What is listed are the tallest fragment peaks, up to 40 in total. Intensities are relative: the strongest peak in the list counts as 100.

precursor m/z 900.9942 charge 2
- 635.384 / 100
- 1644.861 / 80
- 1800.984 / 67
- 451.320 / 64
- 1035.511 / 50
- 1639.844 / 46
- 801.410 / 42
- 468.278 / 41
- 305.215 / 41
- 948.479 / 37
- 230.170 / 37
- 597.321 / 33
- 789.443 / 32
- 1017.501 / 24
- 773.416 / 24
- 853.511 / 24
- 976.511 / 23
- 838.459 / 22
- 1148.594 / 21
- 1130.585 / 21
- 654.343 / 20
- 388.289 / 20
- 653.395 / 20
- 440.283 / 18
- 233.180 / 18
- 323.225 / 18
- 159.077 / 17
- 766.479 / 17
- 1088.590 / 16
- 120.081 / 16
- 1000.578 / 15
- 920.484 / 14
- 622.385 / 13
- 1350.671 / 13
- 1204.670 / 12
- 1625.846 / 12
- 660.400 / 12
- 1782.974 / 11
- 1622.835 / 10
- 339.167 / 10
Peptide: [+304.2071]-YEGFFSLW[+15.9949]K[+304.2071]
Probability: 90%
Other candidates: none in contention
Theoretical neutral mass: 1799.9744 Da | Precursor error: -0.3 ppm | Bonds covered: 8 of 8 | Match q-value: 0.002 | Protein match: Mitochondrial 2-oxoglutarate/malate carrier protein (SLC25A11, A0A9F2RBH9) | Protein positions: 88-96 | Taxon: Python bivittatus
Fragment matches:
- y1+, 451.320
- y2+, 653.395
- y3+, 766.479
- y4+, 853.511
- y5+, 1000.578
- y7+, 1204.670
- b1+, 468.278
- b2+, 597.321
- b3+, 654.343
- b4+, 801.410
- b5+, 948.479
- b6+, 1035.511
- b7+, 1148.594
- b8+, 1350.671
- y2-H2O+, 635.384
- b6-H2O+, 1017.501
- b7-H2O+, 1130.585
- a1+, 440.283
- a4+, 773.416
- a5+, 920.484
- precursor+, 1800.984
- immonium F, 120.081
- cleaved tag, 305.215

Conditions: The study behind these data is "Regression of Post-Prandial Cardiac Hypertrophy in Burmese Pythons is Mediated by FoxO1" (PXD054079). This sample is of Python bivittatus origin. Conditions of this sample: material: heart ventricle tissue; mixed: pooled feeding timepoints (TMT multiplex). Digestion enzyme: trypsin. Instrument: Q Exactive HF-X. The peak lists were processed by MaxQuant, which moves fragments of known charge to their 1+ m/z.